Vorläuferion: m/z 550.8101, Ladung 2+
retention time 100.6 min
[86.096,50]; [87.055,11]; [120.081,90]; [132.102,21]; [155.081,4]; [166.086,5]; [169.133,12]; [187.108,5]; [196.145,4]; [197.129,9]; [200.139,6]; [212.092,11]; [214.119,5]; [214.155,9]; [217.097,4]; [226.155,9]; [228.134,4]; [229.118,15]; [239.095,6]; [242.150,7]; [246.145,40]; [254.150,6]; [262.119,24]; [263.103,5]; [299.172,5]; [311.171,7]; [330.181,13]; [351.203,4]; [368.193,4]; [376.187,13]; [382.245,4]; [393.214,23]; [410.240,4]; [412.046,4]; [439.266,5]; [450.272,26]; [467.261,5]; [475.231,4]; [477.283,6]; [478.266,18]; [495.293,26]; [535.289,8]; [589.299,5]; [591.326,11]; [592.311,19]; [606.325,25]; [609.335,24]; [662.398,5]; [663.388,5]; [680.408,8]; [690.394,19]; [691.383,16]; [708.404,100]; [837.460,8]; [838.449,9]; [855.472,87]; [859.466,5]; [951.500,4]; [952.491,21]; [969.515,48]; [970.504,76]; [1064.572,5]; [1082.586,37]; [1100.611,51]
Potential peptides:
  QLGPVGGVFNL 0.99
Molecular formula: C51H81N13O14
Theoretical neutral mass: 1099.6026 Da
Intensity explained: 78%
Bond coverage: 7 of 10
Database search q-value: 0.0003
Protein: Fatty acid synthase (FASN, P49327)
Position in protein: 1961-1971
Organism: Homo sapiens
Measured neutral mass: 1099.606 Da
Order not fixed by the main ion series: Q1-L2, P4-V5
Ion assignments: 132.102 y1, 246.145 y2, 393.214 y3, 606.325 y6, 859.466 y9, 242.150 b2, 299.172 b3, 495.293 b5, 609.335 b7, 708.404 b8, 855.472 b9, 969.515 b10, 228.134 y2-18, 229.118 y2-17, 376.187 y3-17, 589.299 y6-17, 477.283 b5-18, 478.266 b5-17, 535.289 b6-17, 591.326 b7-18, 592.311 b7-17, 690.394 b8-18, 691.383 b8-17, 837.460 b9-18, 838.449 b9-17, 951.500 b10-18, 952.491 b10-17, 214.155 a2, 680.408 a8, 1100.611 p, 155.081 int(GP), 169.133 int(PV-28), 197.129 int(PV), 214.119 int(VGG), 254.150 int(GPV), 262.119 int(FN), 311.171 int(GPVG), 410.240 int(PVGGV), 86.096 imm L/I, 87.055 imm N, 120.081 imm F

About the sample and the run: The sample analysed here came from Homo sapiens. Sample details: run type: fraction series; strain: SK-N-MC expressing HLA-A*02:01; material: cells; health: Ewing sarcoma; treatment: untreated; extract: HLA class I peptides (bb7.2 immunoprecipitation); fraction: 5. Digestion enzyme: none used. Instrument | Orbitrap Fusion.